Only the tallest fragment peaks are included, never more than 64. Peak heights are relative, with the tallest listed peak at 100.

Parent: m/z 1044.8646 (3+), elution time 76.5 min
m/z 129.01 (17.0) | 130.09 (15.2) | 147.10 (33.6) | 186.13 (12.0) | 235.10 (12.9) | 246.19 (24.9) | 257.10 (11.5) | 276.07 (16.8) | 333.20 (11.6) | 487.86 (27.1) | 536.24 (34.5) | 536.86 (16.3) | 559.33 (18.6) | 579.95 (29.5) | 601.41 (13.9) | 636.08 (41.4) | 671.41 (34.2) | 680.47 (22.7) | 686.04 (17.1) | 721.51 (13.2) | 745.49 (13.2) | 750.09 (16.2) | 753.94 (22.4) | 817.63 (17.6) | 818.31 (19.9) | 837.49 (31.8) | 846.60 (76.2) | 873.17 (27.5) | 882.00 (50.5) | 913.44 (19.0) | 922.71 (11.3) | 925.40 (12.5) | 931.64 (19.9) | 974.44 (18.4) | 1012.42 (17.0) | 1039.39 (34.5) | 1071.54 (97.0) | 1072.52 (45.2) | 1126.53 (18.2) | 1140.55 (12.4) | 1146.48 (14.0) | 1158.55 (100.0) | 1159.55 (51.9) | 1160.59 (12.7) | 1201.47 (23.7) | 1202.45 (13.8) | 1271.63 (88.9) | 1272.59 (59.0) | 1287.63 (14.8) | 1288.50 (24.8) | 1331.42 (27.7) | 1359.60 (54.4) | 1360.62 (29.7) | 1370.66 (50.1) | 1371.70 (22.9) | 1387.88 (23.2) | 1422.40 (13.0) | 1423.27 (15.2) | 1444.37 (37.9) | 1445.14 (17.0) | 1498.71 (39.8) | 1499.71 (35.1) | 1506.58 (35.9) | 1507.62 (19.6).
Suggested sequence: SGEGMGIRLDNASAFQGAVISPHYDSLLVK (confident)
Modifications: none | Elemental formula: C137H218N38O44S | Precursor mass error: +0.3 ppm | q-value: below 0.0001 | Residues the ladder does not order: S1-A12, Y24-D25
Fragment ions:
129.01	y1-18
147.10	y1
246.19	y2
487.86	y8^2
536.24	y9^2
559.33	y5
579.95	y10^2
601.41	b12^2
680.47	b14^2
686.04	y12^2
721.51	y13^2
750.09	y14^2
753.94	b15^2
818.31	b16^2
837.49	y7
846.60	b17^2
882.00	b18^2
925.40	b27^3
931.64	b19^2
974.44	y8
1071.54	y9
1072.52	y9 iso1
1140.55	y10-18
1158.55	y10
1159.55	y10 iso1
1201.47	b12
1202.45	b12 iso1
1271.63	y11
1272.59	y11 iso1
1287.63	b25^2
1288.50	b13
1331.42	b26^2
1359.60	b14
1360.62	b14 iso1
1370.66	y12
1371.70	y12 iso1
1387.88	b27^2
1444.37	b28^2
1498.71	y14
1499.71	y14 iso1
1506.58	b15
1507.62	b15 iso1

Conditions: The sample was digested using trypsin. Precursors were fragmented using HCD; instrument: Orbitrap Fusion. Expect fragment mass errors of up to 0.5 m/z.